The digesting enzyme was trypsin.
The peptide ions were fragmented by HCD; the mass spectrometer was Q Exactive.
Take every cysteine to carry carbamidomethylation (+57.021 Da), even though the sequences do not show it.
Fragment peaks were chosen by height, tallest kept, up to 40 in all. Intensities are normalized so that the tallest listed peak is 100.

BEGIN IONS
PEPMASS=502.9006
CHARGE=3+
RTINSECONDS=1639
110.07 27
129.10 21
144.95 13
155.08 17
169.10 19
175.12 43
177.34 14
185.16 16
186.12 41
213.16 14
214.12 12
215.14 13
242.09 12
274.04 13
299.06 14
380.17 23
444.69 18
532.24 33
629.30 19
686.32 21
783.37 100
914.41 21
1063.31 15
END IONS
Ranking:
1. NVNQHMPGPGGNER	0.99
Mods: none
Error: +0.4 ppm
Intensity explained: 66%
Backbone bonds with an ion: 7 of 13
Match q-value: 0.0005
Neutral mass: 1505.680 Da
Ions assigned: {"y1": 175.12, "y5": 532.24, "y6": 629.30, "y7": 686.32, "y8": 783.37, "y9": 914.41, "b2": 214.12, "a2": 186.12, "PG internal": 155.08, "NQH internal": 380.17, "imm. H": 110.07}